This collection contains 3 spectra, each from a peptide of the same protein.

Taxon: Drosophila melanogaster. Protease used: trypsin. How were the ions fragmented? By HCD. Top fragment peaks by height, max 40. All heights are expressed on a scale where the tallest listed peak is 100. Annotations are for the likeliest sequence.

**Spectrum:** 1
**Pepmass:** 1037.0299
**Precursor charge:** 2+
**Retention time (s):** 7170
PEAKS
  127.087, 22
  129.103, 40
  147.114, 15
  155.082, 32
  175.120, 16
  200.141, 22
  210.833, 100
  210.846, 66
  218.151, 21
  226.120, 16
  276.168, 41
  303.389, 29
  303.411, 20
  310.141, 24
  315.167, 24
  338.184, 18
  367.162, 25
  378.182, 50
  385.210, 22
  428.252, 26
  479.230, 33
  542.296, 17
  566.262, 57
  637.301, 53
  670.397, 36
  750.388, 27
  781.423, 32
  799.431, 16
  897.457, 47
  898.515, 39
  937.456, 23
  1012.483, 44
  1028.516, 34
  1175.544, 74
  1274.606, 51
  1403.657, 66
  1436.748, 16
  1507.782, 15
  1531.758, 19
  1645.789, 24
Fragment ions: y1-H2O at 129.10; y1 at 147.11; b2 at 200.14; y2 at 218.15; b3 at 315.17; y3 at 378.18; b4 at 428.25; y4 at 479.23; b5 at 542.30; y5 at 566.26; y6 at 637.30; b6 at 670.40; y7 at 750.39; b7-H2O at 781.42; b7 at 799.43; y8 at 897.46; y16^2 at 937.46; y9 at 1012.48; p-NH3^2 at 1028.52; y10 at 1175.54; y11 at 1274.61; y12 at 1403.66; b12 at 1436.75; b13 at 1507.78; y13 at 1531.76; y14 at 1645.79
Possible identities:
- AKDLNKEVYDFLASTC[+57.0215]AK 0.99

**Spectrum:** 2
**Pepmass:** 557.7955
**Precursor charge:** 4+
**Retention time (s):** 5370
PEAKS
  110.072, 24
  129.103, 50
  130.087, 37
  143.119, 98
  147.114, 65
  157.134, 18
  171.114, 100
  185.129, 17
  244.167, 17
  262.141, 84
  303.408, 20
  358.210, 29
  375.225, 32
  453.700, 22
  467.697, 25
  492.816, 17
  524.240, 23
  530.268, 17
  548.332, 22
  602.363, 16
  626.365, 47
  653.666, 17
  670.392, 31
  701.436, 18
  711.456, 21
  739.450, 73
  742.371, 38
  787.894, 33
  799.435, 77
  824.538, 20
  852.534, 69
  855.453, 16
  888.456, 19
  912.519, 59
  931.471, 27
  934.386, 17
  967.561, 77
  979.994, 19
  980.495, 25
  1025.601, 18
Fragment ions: Imm-H at 110.07; y1-H2O at 129.10; y1-NH3 at 130.09; a2 at 143.12; y1 at 147.11; b2 at 171.11; y2 at 244.17; y4 at 358.21; y18^3 at 653.67; y7 at 670.39; y14^2 at 787.89; y8 at 799.44; y9 at 912.52; y17^2 at 931.47; y18^2 at 979.99; y18^2 iso1 at 980.50; y10 at 1025.60
Possible identities:
- VAVPSTVHC[+57.0215]DHLIEAQIGGPK 0.99

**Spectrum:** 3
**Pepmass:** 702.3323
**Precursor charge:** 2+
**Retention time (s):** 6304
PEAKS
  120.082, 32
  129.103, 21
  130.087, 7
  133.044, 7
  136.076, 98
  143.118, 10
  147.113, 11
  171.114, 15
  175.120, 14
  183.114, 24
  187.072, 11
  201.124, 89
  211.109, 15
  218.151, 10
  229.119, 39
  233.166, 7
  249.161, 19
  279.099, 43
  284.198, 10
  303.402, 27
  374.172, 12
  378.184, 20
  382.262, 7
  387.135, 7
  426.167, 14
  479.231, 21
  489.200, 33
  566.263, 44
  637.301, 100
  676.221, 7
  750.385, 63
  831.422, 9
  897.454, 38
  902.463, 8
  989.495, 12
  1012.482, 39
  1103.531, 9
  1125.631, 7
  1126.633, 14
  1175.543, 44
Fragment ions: Imm-F at 120.08; y1-H2O at 129.10; y1-NH3 at 130.09; Imm-C(cam) at 133.04; Imm-Y at 136.08; y1 at 147.11; a2 at 201.12; b2-H2O at 211.11; y2 at 218.15; b2 at 229.12; int. YD at 279.10; b3-H2O at 374.17; y3 at 378.18; int. YDF at 426.17; y4 at 479.23; b4-H2O at 489.20; y5 at 566.26; y6 at 637.30; y7 at 750.39; y8 at 897.45; y9 at 1012.48; y10 at 1175.54
Possible identities:
- EVYDFLASTC[+57.0215]AK 0.99

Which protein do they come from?
Aconitate hydratase, mitochondrial (mAcon1, Q9VIE8).

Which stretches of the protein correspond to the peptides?
VAVPSTVHCDHLIEAQIGGPK (125-145), AKDLNKEVYDFLASTCAK (150-167), EVYDFLASTCAK (156-167).

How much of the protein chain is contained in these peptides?
Coverage: 39 of 787 residues, 5%.